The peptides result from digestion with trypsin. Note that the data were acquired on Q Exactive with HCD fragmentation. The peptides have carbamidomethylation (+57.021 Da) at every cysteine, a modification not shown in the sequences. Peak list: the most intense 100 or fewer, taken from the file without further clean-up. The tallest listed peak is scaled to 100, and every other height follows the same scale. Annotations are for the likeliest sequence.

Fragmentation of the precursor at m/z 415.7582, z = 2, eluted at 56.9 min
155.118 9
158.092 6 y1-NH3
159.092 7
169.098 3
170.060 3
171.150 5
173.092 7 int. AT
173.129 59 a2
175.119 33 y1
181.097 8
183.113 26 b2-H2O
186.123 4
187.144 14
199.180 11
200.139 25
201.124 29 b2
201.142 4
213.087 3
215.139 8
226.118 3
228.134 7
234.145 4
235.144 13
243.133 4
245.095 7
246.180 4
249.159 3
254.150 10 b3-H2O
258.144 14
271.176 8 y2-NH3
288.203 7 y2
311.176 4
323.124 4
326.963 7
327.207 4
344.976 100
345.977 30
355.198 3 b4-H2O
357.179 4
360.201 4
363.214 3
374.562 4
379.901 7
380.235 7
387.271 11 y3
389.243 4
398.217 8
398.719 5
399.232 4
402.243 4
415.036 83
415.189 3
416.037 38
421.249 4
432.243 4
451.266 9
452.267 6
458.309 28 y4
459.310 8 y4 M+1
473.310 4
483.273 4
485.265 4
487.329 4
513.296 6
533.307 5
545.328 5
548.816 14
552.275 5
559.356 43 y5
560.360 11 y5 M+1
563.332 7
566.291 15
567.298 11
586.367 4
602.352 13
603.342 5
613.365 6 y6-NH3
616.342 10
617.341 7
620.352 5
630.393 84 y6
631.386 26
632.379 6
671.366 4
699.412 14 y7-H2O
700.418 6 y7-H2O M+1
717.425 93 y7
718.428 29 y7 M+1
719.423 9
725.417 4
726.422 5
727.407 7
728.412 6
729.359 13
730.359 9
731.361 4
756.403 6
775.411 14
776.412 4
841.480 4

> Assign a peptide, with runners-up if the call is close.
1) LSATAVLR | very strong, 99%

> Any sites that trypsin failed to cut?
Count: 0.

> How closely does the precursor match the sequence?
theoretical_mz=415.7584; error=-0.4 ppm.

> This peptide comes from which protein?
DNA-directed RNA polymerase subunit beta (rpoB, O67762), residues 234 to 241.